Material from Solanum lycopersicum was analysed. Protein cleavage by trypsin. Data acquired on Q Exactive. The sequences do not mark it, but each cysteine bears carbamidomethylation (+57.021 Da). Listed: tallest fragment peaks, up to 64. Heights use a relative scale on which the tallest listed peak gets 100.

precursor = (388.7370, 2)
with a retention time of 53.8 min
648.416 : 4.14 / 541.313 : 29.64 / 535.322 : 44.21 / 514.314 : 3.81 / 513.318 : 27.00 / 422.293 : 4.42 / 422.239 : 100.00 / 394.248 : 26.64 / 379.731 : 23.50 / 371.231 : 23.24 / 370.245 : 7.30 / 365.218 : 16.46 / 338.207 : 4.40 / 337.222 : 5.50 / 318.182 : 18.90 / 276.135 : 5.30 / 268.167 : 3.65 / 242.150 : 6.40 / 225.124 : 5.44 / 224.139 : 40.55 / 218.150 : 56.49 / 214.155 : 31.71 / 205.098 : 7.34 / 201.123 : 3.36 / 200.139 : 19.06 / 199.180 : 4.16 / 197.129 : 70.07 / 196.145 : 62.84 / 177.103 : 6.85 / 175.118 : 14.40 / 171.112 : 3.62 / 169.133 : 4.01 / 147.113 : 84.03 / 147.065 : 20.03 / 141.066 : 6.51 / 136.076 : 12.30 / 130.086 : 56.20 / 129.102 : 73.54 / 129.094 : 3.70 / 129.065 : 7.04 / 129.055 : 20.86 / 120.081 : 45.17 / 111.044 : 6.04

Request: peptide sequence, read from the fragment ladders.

Neutral mass 775.459 Da (precursor m/z 388.7370, 2+).

Here is the y series, read from the C-terminus and starting from water plus a proton (19.018):
y1 147.113: +128.095 = K
y2 218.150: +71.037 = A
y3 365.218: +147.068 = F
y4 422.239: +57.021 = G
y5 535.322: +113.083 = L/I
Subtracting the last y ion from MH+: 241.14 = a gap that could be L/I + Q

That gives <241.14>LGFAK; these steps do not settle the rest. Leu and Ile weigh the same, so both are written L.

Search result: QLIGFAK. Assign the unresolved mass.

QL accounts for the 241.14 gap (calc. 241.143).
Peptide mass: 775.459 Da (calculated).

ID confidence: 0.99
Labelled peaks: 147.113: y1, 218.150: y2, 365.218: y3, 422.239: y4, 535.322: y5, 268.167: y5(2+), 242.150: b2, 129.102: y1-H2O, 130.086: y1-NH3, 200.139: y2-H2O, 201.123: y2-NH3, 224.139: b2-H2O, 225.124: b2-NH3, 337.222: b3-H2O, 338.207: b3-NH3, 394.248: b4-H2O, 541.313: b5-H2O, 214.155: a2, 379.731: precursor-H2O(2+), 171.112: IG internal, 177.103: GF-CO internal, 205.098: GF internal, 276.135: GFA internal, 318.182: IGF internal, 120.081: imm. F